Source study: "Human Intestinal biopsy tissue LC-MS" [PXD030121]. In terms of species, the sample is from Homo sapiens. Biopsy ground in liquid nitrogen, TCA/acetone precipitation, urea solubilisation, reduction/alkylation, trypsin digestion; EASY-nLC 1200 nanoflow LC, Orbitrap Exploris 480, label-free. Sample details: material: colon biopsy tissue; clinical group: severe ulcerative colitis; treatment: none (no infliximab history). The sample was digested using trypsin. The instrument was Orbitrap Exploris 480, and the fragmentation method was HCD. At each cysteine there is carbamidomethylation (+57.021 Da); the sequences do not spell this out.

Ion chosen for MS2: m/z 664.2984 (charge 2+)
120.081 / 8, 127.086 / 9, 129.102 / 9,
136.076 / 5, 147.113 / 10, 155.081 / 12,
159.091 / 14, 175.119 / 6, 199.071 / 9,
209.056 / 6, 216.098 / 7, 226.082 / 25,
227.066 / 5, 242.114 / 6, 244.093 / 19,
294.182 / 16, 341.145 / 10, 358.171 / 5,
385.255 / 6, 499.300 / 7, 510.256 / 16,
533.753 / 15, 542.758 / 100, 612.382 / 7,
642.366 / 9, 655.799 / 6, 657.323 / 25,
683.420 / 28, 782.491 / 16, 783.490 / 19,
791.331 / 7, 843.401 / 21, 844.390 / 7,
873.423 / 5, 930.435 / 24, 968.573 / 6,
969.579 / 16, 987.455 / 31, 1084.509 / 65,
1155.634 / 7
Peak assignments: 120.081 (imm(F)), 127.086 (internal-PG-CO), 129.102 (y1-H2O+), 147.113 (y1+), 155.081 (internal-PG), 159.091 (imm(W)), 216.098 (a2+), 226.082 (b2-H2O+), 227.066 (b2-NH3+), 242.114 (internal-PGS), 244.093 (b2+), 294.182 (y2+), 341.145 (b3+), 510.256 (y4+), 533.753 (y9-H2O++), 542.758 (y9++), 657.323 (y5+), 843.401 (y6+), 930.435 (y7+), 987.455 (y8+), 1084.509 (y9+)
Top hit: ENPGSWFSEFK
Confidence: almost certain, 99%
Modifications: none; Formula: C62H82N14O19; Monoisotopic mass: 1326.5881 Da; Error: -4.4 ppm; Share of listed intensity explained: 71%; Backbone bonds with an ion: 8 of 10; Organism: Homo sapiens; Order not fixed by the main ion series: E1-N2, S8-E9